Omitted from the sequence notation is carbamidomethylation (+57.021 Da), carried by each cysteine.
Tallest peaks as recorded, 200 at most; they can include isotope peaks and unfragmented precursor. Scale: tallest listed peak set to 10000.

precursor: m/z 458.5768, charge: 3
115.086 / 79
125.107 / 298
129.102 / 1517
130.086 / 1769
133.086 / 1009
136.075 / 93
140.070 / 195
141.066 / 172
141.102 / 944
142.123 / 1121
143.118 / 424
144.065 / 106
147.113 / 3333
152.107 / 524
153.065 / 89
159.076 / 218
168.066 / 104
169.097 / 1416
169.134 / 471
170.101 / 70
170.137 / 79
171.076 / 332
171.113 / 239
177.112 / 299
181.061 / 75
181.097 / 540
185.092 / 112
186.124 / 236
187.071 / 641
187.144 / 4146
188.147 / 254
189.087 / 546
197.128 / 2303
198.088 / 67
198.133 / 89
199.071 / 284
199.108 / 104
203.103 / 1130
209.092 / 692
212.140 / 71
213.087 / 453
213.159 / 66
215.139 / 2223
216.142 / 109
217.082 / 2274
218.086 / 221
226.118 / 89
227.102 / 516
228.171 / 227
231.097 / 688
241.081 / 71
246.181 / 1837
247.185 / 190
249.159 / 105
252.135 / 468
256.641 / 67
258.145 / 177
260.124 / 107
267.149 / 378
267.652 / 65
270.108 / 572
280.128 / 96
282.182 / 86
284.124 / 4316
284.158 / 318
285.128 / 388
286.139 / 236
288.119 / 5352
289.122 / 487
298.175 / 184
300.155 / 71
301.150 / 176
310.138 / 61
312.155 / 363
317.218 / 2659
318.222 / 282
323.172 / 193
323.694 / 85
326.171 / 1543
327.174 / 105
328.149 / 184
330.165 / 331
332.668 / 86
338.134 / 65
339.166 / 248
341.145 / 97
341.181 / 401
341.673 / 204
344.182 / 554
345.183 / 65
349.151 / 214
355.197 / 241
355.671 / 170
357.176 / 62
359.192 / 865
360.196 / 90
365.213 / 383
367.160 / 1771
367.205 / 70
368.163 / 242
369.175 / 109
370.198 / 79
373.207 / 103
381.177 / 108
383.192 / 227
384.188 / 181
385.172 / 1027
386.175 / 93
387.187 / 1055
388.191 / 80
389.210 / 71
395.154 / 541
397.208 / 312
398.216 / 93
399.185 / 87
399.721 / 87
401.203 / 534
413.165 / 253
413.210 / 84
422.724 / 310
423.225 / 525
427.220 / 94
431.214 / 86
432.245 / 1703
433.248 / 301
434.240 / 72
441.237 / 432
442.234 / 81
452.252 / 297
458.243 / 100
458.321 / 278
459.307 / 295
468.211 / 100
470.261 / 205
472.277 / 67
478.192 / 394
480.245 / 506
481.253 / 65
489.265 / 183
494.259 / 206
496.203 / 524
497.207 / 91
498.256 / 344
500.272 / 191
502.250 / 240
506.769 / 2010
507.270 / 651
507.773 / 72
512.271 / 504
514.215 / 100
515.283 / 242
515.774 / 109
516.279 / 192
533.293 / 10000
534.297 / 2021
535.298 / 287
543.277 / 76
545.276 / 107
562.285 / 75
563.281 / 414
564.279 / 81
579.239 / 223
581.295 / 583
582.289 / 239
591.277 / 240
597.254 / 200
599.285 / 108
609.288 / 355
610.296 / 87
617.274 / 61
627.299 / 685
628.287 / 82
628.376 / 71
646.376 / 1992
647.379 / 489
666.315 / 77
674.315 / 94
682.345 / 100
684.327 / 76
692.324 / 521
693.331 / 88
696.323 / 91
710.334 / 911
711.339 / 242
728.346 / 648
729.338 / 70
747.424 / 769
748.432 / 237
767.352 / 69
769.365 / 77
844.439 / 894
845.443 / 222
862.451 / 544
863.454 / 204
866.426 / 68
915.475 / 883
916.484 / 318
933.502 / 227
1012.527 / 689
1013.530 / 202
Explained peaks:
  129.10 y1-H2O+
  130.09 y1-NH3+
  141.10 PA-CO internal
  143.12 AV-CO internal
  147.11 y1+
  159.08 AD-CO internal
  169.10 PA internal
  170.10 PA internal isotope
  171.11 AV internal
  187.07 AD internal
  187.14 a2+
  188.15 a2+ isotope
  189.09 DT-CO internal
  197.13 b2-H2O+
  198.13 b2-H2O+ isotope
  199.07 DT-H2O internal
  199.11 EP-CO internal
  203.10 TE-CO internal
  209.09 EP-H2O internal
  213.09 TE-H2O internal
  215.14 b2+
  216.14 b2+ isotope
  217.08 DT internal
  218.09 DT internal isotope
  227.10 EP internal
  228.17 y2-H2O+
  231.10 TE internal
  246.18 y2+
  247.19 y2+ isotope
  258.15 y5-H2O++
  267.15 y5++
  267.65 y5++ isotope
  270.11 ADT-H2O internal
  284.12 PAD internal
  285.13 PAD internal isotope
  286.14 DAV internal
  288.12 ADT internal
  289.12 ADT internal isotope
  310.14 TEP-H2O internal
  312.16 DTI-H2O internal
  317.22 y3+
  318.22 y3+ isotope
  323.69 y6++
  326.17 b3-H2O+
  327.17 b3-H2O+ isotope
  328.15 TEP internal
  330.17 DTI internal
  344.18 b3+
  345.18 b3+ isotope
  365.21 y7-H2O++
  385.17 PADT internal
  386.18 PADT internal isotope
  387.19 TDAV internal
  388.19 TDAV internal isotope
  399.19 TEPA internal
  401.20 ADTI internal
  413.17 EPAD internal
  422.72 y8-H2O++
  423.23 b4-H2O+
  431.21 DTIT internal
  432.25 y4+
  433.25 y4+ isotope
  441.24 b4+
  494.26 b5-H2O+
  498.26 PADTI internal
  506.77 y10-H2O++
  507.27 y10-H2O++ isotope
  507.77 y10-H2O++ 2nd isotope
  512.27 b5+
  515.28 y5-H2O+
  515.77 y10++
  533.29 y5+
  534.30 y5+ isotope
  535.30 y5+ 2nd isotope
  609.29 b6-H2O+
  610.30 b6-H2O+ isotope
  627.30 b6+
  646.38 y6+
  647.38 y6+ isotope
  710.33 b7-H2O+
  711.34 b7-H2O+ isotope
  728.35 b7+
  747.42 y7+
  748.43 y7+ isotope
  844.44 y8-H2O+
  845.44 y8-H2O+ isotope
  862.45 y8+
  863.45 y8+ isotope
  915.48 y9-H2O+
  916.48 y9-H2O+ isotope
  1012.53 y10-H2O+
  1013.53 y10-H2O+ isotope
Candidates:
1) LTEPADTITDAVK | 99%
Elemental formula: C59H100N14O23 | Calculated monoisotopic mass: 1372.7086 Da | Bond coverage: 11 of 12 | Protein: Kallikrein-1 (KLK1, P06870) | Order not shown by the fragments: L1-T2

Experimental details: Organism: Homo sapiens. Development of a multiplex selected reaction monitoring assay for 15 human tissue kallikreins using synthetic heavy-labeled peptides. Performance was tested on several mass spectrometers and on seminal plasma, sweat and cervico-vaginal fluid. The proteins underwent trypsin digestion. These are HCD spectra.